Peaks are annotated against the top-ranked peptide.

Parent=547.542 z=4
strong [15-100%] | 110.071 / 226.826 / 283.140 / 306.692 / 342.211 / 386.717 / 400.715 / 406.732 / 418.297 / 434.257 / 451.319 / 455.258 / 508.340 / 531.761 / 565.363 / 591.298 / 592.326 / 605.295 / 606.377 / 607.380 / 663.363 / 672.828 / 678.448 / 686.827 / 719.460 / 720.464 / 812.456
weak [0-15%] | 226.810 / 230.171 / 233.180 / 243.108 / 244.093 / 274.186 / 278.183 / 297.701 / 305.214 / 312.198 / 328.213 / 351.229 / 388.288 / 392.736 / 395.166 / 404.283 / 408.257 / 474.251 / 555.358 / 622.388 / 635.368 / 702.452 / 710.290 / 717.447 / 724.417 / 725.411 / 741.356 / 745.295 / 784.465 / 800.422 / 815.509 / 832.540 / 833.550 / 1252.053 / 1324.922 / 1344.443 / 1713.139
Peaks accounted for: 451.319: y1 +K(tmtpro), 508.340: y2 +G, 565.363: y3 +G, 678.448: y4 +L, 815.509: y5 +H, 408.257: y5(2+), 434.257: b1 +(tmtpro)-E, 592.326: b3 +TG, 663.363: b4 +A, 800.422: b5 +H, 400.715: b5(2+), 474.251: b6(2+) +F, 531.761: b7(2+) +D, 605.295: b8(2+) +F, 686.827: b9(2+) +Y, 635.368: a4, 110.071: H immonium, 305.214: intact tag
Peptide call: (tmtpro)-ETGAHFDFYHLGGK(tmtpro) - 0.99
Modifications: a TMTpro tag on the N-terminus and a TMTpro tag on K14
Molecular formula: C89[13C]14H149N21[15N]4O27
Theoretical neutral mass: 2186.1406 Da
Bond coverage: 12 of 13
Taxon: Bdellovibrio bacteriovorus
Observed mass: 2186.139 Da

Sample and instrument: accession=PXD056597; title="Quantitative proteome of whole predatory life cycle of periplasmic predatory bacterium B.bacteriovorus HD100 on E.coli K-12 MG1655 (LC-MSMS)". Sample from Bdellovibrio bacteriovorus HD100. Conditions of this sample: strain: HD100 and K-12 MG1655; material: cell pellet; genotype: wild type; medium: Ca/HEPES buffer. The digesting enzyme was trypsin. The spectra were recorded on Orbitrap Fusion Lumos.